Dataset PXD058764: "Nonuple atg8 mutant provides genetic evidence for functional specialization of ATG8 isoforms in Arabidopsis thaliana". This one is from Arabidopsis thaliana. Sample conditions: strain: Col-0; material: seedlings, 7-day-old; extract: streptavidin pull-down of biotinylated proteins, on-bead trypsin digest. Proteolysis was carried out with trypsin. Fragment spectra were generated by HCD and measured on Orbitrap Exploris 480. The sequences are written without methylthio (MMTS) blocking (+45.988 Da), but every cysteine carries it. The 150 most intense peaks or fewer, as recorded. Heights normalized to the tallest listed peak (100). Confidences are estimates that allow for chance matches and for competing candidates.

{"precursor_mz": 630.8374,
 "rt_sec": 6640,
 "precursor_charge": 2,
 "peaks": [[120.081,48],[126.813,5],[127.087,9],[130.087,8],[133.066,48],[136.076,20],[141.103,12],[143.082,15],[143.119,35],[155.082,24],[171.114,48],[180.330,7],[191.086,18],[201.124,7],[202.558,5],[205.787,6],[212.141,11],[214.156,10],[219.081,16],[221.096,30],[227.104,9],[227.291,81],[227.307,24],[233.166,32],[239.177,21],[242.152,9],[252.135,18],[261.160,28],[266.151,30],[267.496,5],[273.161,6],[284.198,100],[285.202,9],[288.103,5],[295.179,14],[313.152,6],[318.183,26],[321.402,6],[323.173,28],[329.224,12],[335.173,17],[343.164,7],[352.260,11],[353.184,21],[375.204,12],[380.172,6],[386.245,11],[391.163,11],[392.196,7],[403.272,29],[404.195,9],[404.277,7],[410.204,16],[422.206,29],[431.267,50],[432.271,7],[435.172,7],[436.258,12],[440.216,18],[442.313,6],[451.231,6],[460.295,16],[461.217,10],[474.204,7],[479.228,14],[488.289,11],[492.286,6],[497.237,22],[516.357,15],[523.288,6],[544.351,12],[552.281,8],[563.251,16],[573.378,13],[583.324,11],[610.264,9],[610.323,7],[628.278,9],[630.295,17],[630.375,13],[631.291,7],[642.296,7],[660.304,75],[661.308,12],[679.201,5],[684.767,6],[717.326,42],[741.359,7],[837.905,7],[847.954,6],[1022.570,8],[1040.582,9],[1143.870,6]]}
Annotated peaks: y2 (221.10) | y6 (563.25) | y7 (660.30) | y8 (717.33) | b2 (171.11) | b3 (284.20) | b4 (431.27) | b5 (544.35) | b11 (1040.58) | y7-H2O (642.30) | b11-H2O (1022.57) | a2 (143.12) | a4 (403.27) | a5 (516.36) | internal GPP (252.14) | internal PPA (266.15) | internal FLG (318.18) | internal GPPA (323.17) | internal PASS (343.16) | internal PPAS (353.18) | internal PPASS (440.22) | internal PASSM (474.20) | F immonium (120.08) | b3 M+1 (285.20) | a4 M+1 (404.28) | b4 M+1 (432.27) | y7 M+1 (661.31)
Interpretation: GIIFLGPPASSMA (near certain)
Calculated monoisotopic mass: 1259.6584 Da
Error: +1.5 ppm
Backbone bonds with an ion: 7 of 12
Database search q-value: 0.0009
Measured neutral mass: 1259.660 Da
Cleavage: one end was not made by the enzyme